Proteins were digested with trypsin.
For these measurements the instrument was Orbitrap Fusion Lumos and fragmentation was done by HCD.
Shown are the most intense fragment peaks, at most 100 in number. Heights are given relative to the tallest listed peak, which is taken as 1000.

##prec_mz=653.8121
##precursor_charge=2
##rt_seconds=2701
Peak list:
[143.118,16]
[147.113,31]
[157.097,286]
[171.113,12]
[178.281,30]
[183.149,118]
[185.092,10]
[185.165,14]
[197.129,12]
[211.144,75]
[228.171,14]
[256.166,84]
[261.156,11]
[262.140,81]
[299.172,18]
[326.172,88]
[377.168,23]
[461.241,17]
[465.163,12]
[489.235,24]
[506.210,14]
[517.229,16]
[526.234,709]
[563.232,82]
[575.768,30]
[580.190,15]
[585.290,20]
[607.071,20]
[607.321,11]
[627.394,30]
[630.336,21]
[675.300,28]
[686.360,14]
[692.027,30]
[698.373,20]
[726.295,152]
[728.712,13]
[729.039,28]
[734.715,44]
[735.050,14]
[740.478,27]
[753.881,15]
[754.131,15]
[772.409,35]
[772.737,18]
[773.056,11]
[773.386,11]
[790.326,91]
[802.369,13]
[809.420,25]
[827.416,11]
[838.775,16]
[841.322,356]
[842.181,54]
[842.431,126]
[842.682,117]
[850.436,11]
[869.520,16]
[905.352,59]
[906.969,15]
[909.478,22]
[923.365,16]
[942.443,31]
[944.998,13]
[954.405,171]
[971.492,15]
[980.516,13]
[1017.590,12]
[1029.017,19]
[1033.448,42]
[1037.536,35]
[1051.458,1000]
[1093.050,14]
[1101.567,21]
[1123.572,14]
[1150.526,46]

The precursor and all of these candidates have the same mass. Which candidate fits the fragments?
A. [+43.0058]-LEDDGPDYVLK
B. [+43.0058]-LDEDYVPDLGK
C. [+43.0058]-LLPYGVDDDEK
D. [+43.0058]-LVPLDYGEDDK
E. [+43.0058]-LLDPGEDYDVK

Answer: D, [+43.0058]-LVPLDYGEDDK.

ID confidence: strong, 85%
Peak annotations:
m/z 1051.458: y9
m/z 526.234: y9^2
m/z 841.322: y7
m/z 157.097: b1
m/z 954.405: y8
m/z 726.295: y6
m/z 183.149: int PL-CO
m/z 326.172: int PLD
m/z 256.166: b2
m/z 563.232: y5
m/z 262.140: y2
m/z 211.144: int PL
m/z 1150.526: y10
m/z 1033.448: y9-H2O
m/z 147.113: y1
m/z 575.768: y10^2
m/z 675.300: int PLDYGE
m/z 489.235: int PLDY
m/z 377.168: y3
m/z 517.229: y9-H2O^2
m/z 228.171: a2
m/z 506.210: y4
m/z 197.129: int VP
m/z 465.163: int DYGE